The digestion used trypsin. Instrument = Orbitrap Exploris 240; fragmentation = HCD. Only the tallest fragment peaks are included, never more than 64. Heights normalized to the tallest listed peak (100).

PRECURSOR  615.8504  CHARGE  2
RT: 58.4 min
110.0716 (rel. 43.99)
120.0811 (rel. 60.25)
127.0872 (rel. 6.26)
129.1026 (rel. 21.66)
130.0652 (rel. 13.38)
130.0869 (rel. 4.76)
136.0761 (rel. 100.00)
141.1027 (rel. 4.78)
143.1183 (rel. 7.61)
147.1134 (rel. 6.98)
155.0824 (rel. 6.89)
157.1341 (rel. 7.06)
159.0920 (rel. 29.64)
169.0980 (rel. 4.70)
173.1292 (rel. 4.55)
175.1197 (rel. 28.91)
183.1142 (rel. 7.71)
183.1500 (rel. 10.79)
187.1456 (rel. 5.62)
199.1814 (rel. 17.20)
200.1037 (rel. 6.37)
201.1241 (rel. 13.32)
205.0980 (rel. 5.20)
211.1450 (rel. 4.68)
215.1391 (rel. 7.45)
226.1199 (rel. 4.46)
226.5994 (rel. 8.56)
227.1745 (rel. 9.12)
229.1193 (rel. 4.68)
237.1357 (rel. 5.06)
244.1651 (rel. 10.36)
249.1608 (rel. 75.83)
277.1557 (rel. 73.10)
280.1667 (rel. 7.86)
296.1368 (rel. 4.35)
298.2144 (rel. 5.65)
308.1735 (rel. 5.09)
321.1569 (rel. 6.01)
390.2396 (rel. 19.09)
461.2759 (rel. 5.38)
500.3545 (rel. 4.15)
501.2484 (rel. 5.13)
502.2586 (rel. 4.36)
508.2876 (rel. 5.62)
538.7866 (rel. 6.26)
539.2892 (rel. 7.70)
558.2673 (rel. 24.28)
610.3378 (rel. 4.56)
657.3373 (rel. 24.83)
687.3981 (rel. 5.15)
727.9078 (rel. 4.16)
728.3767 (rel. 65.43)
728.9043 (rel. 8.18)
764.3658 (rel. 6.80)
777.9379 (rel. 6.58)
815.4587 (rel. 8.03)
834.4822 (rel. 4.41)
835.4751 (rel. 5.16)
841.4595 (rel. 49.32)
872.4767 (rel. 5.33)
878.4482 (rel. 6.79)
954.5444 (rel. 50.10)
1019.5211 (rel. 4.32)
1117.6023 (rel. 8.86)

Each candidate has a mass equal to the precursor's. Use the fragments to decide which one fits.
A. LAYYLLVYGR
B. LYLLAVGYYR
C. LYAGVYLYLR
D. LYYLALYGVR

Best fit: B
How many b and y ions does each candidate match? 2 for A, 10 for B, 4 for C and 4 for D.

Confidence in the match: 99%
Fragment ions: 136.0761 [imm. Y]; 175.1197 [y1]; 199.1814 [int. LL-CO]; 227.1745 [int. LL]; 249.1608 [a2]; 277.1557 [b2]; 298.2144 [int. LLA]; 321.1569 [y2-NH3]; 390.2396 [b3]; 461.2759 [int. YLLA]; 501.2484 [y3]; 558.2673 [y4]; 657.3373 [y5]; 728.3767 [y6]; 841.4595 [y7]; 954.5444 [y8]; 1117.6023 [y9]